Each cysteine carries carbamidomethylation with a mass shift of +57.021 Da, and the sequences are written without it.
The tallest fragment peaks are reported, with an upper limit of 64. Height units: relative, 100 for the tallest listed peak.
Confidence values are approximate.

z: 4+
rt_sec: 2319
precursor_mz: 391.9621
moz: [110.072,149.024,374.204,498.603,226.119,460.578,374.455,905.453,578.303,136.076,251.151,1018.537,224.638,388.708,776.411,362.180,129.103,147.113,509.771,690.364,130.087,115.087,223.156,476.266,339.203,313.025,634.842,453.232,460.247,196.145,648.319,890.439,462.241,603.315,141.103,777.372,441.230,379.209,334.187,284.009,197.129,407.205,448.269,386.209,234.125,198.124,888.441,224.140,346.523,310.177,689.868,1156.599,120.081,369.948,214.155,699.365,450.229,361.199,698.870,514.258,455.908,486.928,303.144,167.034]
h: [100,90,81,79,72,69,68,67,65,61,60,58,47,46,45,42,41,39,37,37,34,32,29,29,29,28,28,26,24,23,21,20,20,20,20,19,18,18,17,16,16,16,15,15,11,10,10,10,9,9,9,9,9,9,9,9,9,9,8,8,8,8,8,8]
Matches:
  APQLHLEYRFYK - high
Modified residues: none
Calculated monoisotopic mass: 1563.8198 Da
Bond coverage: 9 of 11
Measured neutral mass: 1563.819 Da
Assigned peaks: 110.072 (H immonium) | 120.081 (F immonium) | 129.103 (y1-H2O) | 130.087 (y1-NH3) | 136.076 (Y immonium) | 141.103 (a2) | 147.113 (y1) | 198.124 (internal-PQ-CO) | 223.156 (internal-LH-CO) | 226.119 (internal-PQ) | 251.151 (internal-LH) | 310.177 (y2) | 339.203 (internal-PQL) | 374.204 (y11++++) | 374.455 (y11++++ isotope) | 379.209 (internal-QLH) | 386.209 (b7-H2O++) | 388.708 (y5++) | 453.232 (y6++) | 476.266 (internal-PQLH) | 498.603 (y11+++) | 509.771 (y7++) | 578.303 (y8++) | 634.842 (y9++) | 689.868 (y10-H2O++) | 690.364 (y10-NH3++) | 698.870 (y10++) | 776.411 (y5) | 905.453 (y6) | 1018.537 (y7)

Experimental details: In terms of species, the sample is from Homo sapiens. The peptides come from proteins digested with trypsin. The experiment used HCD for fragmentation.